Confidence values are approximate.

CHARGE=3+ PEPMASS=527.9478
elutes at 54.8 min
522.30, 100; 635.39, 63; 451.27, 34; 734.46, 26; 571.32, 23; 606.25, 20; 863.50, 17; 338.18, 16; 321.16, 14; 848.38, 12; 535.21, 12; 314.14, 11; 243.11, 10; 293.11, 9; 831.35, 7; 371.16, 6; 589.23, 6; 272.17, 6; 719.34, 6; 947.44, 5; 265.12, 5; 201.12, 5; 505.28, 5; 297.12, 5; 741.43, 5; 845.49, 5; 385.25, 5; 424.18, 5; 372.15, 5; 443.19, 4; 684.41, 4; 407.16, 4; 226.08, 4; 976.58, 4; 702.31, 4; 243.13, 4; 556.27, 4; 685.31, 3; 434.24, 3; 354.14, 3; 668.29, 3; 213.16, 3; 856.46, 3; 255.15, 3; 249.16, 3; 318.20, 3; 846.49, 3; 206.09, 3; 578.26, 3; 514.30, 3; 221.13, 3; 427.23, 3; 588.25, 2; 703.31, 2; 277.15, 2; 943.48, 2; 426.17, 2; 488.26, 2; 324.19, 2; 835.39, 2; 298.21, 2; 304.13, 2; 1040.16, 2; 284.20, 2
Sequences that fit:
* YENQALEVIALYR | 99%
Precursor mass error: +1.1 ppm
Backbone bonds with an ion: 10 of 12
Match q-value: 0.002
Source protein: Arylphorin (LOC113516268, Q24995)
Interpreted peaks:
522.30, 100 "y4"; 635.39, 63 "y5"; 451.27, 34 "y3"; 734.46, 26 "y6"; 571.32, 23 "none"; 606.25, 20 "b5"; 863.50, 17 "y7"; 338.18, 16 "y2"; 321.16, 14 "y2-NH3"; 848.38, 12 "b7"; 535.21, 12 "b4"; 314.14, 11 "none"; 243.11, 10 "internal-NQ"; 293.11, 9 "b2"; 831.35, 7 "b7-NH3"; 371.16, 6 "none"; 589.23, 6 "b5-NH3"; 272.17, 6 "none"; 719.34, 6 "b6"; 947.44, 5 "b8"; 265.12, 5 "a2"; 201.12, 5 "none"; 505.28, 5 "y4-NH3"; 297.12, 5 "none"; 741.43, 5 "none"; 845.49, 5 "y7-H2O"; 385.25, 5 "none"; 424.18, 5 "none"; 372.15, 5 "internal-ENQ"; 443.19, 4 "internal-ENQA"; 684.41, 4 "none"; 407.16, 4 "b3"; 226.08, 4 "none"; 976.58, 4 "y8"; 702.31, 4 "b6-NH3"; 243.13, 4 "internal-LE"; 556.27, 4 "none"; 685.31, 3 "none"; 434.24, 3 "y3-NH3"; 354.14, 3 "internal-ENQ-H2O"; 668.29, 3 "none"; 213.16, 3 "internal-VI"; 856.46, 3 "none"; 255.15, 3 "none"; 249.16, 3 "internal-LY-CO"; 318.20, 3 "y5++"; 846.49, 3 "none"; 206.09, 3 "none"; 578.26, 3 "a5"; 514.30, 3 "none"; 221.13, 3 "none"; 427.23, 3 "internal-NQAL"; 588.25, 2 "b5-H2O"; 703.31, 2 "none"; 277.15, 2 "internal-LY"; 943.48, 2 "none"; 426.17, 2 "none"; 488.26, 2 "none"; 324.19, 2 "none"; 835.39, 2 "none"; 298.21, 2 "internal-IAL"; 304.13, 2 "none"; 1040.16, 2 "none"; 284.20, 2 "internal-VIA"

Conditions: This sample is of Galleria mellonella origin. Experimental condition: material: saliva; time: larva; medium: beeswax. Enzyme: trypsin. Measured on Q Exactive HF.